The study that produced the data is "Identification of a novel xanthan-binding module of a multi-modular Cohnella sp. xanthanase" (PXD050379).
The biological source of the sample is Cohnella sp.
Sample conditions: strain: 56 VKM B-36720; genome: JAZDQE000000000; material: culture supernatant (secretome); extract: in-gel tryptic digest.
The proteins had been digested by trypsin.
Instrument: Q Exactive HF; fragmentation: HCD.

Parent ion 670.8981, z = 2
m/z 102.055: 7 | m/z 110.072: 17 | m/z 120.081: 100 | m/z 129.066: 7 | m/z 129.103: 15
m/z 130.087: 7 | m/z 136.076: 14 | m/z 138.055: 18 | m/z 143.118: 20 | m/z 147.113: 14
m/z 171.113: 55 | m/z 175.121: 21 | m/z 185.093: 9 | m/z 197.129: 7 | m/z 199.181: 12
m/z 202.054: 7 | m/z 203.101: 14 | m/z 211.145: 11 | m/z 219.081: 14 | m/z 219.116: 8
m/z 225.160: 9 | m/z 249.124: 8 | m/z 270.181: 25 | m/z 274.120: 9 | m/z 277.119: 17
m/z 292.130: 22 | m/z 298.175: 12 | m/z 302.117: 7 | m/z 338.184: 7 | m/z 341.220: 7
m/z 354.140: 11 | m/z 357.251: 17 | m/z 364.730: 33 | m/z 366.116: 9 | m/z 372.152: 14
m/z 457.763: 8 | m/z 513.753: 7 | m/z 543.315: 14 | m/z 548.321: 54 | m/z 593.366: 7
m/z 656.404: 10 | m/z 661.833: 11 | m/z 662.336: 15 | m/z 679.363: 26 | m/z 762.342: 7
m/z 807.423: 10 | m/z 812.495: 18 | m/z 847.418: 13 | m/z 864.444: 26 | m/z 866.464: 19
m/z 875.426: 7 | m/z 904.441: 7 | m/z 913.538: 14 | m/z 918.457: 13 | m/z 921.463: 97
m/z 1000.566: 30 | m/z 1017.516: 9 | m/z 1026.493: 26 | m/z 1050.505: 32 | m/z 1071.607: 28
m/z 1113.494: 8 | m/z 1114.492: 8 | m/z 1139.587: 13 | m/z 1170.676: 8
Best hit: VAVASTGVIGEPLK (confidence 99%)
Mods: none
Chemical formula: C60H105N15O19
Monoisotopic mass: 1339.7711 Da
Matched intensity: 26%
Bond coverage: 9 of 13
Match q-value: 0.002
Source protein: Arginine biosynthesis bifunctional protein ArgJ (argJ, A0ABT6TVY2)
Location: 114-127
Peptide ends: one end was not made by the enzyme
Residues whose order the peaks leave open: V1-A2, G7-V8, G10-E11, P12-L13
Fragment matches:
  147.113 y1
  357.251 y3
  543.315 y5
  656.404 y6
  812.495 y8
  913.538 y9
  1000.566 y10
  1071.607 y11
  1170.676 y12
  171.113 b2
  270.181 b3
  341.220 b4
  129.103 y1-H2O
  130.087 y1-NH3
  143.118 a2
  102.055 E immonium